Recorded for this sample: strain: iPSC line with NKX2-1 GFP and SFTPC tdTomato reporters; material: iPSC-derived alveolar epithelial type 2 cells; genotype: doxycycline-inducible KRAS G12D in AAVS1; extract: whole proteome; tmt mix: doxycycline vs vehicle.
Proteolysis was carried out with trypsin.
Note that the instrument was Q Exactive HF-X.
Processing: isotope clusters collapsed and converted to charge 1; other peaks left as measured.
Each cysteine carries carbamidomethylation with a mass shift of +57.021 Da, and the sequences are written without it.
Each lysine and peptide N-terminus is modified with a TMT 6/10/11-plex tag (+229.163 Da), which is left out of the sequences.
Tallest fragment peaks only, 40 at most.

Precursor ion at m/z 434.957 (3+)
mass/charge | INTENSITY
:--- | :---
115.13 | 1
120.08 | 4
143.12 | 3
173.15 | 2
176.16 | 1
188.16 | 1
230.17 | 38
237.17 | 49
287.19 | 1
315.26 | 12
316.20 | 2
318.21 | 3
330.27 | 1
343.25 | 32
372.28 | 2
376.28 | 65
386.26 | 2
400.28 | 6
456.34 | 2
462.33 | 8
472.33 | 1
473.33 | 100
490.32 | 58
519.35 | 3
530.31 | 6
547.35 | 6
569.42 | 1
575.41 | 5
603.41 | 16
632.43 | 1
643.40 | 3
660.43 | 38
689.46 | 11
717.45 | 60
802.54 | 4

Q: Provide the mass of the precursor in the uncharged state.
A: (m/z − 1.00728) × 3 = 1301.849 Da.

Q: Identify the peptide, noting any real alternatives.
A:
#1 LFIGGIPK	99%

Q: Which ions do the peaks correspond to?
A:
120.08 → F immonium
230.17 → cleaved tag
237.17 → y2++
315.26 → a1+
343.25 → b1+
376.28 → y1+
462.33 → a2+
473.33 → y2+
490.32 → b2+
575.41 → a3+
603.41 → b3+
632.43 → a4+
660.43 → b4+
689.46 → a5+
717.45 → b5+